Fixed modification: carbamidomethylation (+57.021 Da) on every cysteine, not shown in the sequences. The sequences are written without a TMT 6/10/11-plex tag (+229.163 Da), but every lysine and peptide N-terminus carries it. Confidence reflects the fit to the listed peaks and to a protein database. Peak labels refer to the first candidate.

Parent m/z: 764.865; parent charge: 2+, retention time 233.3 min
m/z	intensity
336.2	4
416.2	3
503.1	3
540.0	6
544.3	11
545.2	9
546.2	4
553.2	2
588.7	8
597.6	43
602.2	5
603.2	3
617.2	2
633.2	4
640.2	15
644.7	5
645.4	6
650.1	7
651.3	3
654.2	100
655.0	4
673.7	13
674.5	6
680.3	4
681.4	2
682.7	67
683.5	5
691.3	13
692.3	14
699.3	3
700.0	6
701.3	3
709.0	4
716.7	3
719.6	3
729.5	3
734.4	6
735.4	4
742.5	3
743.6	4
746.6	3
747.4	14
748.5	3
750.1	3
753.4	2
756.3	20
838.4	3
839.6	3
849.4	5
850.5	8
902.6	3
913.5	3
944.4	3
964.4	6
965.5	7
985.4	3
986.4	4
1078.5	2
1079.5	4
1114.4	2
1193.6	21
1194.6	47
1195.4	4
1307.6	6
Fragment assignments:
* 336.2 = y(3)
* 680.3 = y(7)
* 838.4 = y(9)
* 985.4 = y(10)
* 416.2 = b(1)
* 544.3 = b(2)
* 691.3 = b(3)
* 849.4 = b(5)
* 964.4 = b(6)
* 1078.5 = b(8)
* 1193.6 = b(9)
* 734.4 = a(4)
Best candidate: WQFASDGGDIGF
Reliability: 90%
Chemical formula: C68[13C]4H98N15[15N]O21
Bond coverage: 7 of 11
Precursor neutral mass: 1527.715 Da

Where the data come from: Organism of origin: Rattus norvegicus. Recorded for this sample: strain: Han Wistar (RjHan:WI); time: 12 weeks on diet; diet: CDAA and CSAA animals mixed in one TMT plex. Cleaved with trypsin. The spectra come from Orbitrap Fusion Lumos, and fragmentation was by CID. The fragment scans are low resolution (about ±0.5 m/z).